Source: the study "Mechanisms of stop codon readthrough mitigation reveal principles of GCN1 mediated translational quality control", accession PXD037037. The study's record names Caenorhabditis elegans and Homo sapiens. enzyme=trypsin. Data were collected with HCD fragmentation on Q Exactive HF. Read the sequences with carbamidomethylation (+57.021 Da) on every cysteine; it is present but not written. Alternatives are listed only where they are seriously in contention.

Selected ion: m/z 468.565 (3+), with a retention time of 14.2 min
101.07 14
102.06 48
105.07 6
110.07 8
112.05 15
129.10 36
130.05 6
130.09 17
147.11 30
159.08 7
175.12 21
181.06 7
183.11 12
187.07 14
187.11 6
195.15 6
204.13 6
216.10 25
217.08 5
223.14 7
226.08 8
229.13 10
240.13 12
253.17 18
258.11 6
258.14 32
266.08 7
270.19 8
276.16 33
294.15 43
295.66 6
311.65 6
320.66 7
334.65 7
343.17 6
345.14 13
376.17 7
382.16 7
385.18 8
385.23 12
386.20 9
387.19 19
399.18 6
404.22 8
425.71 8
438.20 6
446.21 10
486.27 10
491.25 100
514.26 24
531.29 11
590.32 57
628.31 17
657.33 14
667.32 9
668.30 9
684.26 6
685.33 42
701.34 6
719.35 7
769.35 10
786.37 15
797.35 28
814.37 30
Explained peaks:
y1+ +K: 147.11
y2+ +E: 276.16
y3+ +Q: 404.22
y4+ +S: 491.25
y5+ +V: 590.32
y5++: 295.66
y6+ +E: 719.35
b2+ +IR: 270.19
b4+ +DE: 514.26
b5+ +N: 628.31
b6+ +G: 685.33
b6++: 343.17
b7+ +E: 814.37
y1-H2O+: 129.10
y1-NH3+: 130.09
y2-H2O+: 258.14
y3-H2O+: 386.20
y3-NH3+: 387.19
y6-H2O+: 701.34
b2-NH3+: 253.17
b6-H2O+: 667.32
b6-NH3+: 668.30
b6-NH3++: 334.65
b7-NH3+: 797.35
b7-NH3++: 399.18
a4+: 486.27
a6+: 657.33
a7+: 786.37
int(GE-CO): 159.08
int(GE): 187.07
int(VS): 187.11
int(SQ): 216.10
int(QE): 258.11
int(SQE): 345.14
immonium Q: 101.07
immonium E: 102.06
Putative peptide: IRDENGEVSQEK
Estimated confidence: very strong
PTMs: none | Explained intensity: 73% | Organism: Caenorhabditis elegans | Measured neutral mass: 1402.673 Da